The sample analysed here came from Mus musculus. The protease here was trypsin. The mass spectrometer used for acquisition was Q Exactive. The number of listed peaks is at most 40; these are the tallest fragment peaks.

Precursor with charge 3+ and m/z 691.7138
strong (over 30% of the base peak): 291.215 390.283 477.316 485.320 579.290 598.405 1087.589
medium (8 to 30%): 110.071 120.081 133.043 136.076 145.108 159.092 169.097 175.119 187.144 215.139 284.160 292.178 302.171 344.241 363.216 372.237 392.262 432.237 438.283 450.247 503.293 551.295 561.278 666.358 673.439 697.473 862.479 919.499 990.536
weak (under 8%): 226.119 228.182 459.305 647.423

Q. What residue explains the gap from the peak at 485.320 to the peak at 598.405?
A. It works out to 113.085, which fits leucine or isoleucine (L/I) (residue mass 113.084).

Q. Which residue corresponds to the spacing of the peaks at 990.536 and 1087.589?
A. The gap equals 97.053 and corresponds to proline (P), which has a residue mass of 97.053.

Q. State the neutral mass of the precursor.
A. From (m/z − 1.00728) × 3 we get 2072.120 Da.

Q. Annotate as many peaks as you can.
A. y_1+ at 175.12; y_5+ at 503.29; y_6+ at 666.36; y_8+ at 862.48; y_9+ at 919.50; y_10+ at 990.54; y_11+ at 1087.59; b_3+ at 372.24; b_4+ at 485.32; b_5+ at 598.41; b_6+ at 697.47; a_3+ at 344.24; int(PAG) at 226.12; Imm-C(cam) at 133.04; Imm-Y at 136.08; whole tag at 145.11

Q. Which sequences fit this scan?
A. [iTRAQ4plex]-AGVLLVC[Carbamidomethyl]EPAGPVYTGGLR, probability 0.99

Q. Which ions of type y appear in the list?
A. y1, y5, y6, y8, y9, y10 and y11.